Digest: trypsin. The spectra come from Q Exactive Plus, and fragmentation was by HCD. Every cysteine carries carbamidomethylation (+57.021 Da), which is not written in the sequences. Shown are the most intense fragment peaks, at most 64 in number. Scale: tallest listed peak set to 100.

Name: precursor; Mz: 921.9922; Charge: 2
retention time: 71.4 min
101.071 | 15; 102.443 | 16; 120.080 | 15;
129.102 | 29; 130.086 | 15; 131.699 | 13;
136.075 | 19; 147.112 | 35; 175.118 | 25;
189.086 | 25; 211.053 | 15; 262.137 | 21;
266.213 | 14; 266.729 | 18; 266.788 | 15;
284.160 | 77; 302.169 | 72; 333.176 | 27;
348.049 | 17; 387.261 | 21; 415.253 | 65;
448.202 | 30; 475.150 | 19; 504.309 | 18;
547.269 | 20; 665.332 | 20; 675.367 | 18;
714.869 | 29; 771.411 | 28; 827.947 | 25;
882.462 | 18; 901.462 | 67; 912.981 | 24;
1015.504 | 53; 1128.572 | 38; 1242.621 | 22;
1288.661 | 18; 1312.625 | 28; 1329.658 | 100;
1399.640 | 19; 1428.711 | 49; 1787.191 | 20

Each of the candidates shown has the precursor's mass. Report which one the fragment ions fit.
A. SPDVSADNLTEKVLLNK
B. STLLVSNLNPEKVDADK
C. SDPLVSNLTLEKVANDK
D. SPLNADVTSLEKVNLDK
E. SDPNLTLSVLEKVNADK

B
The matched b and y ions number 1 for A, 19 for B, 2 for C, 2 for D and 3 for E.

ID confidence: secure
Assigned peaks: 129.102 y1-H2O, 130.086 y1-NH3, 147.112 y1, 189.086 b2, 262.137 y2, 284.160 b3-H2O, 302.169 b3, 333.176 y3, 387.261 a4, 415.253 b4, 448.202 y4, 547.269 y5, 665.332 y12(2+), 675.367 y6, 714.869 y13(2+), 771.411 y14(2+), 827.947 y15(2+), 901.462 y8, 912.981 p-H2O(2+), 1015.504 y9, 1128.572 y10, 1242.621 y11, 1312.625 y12-NH3, 1329.658 y12, 1428.711 y13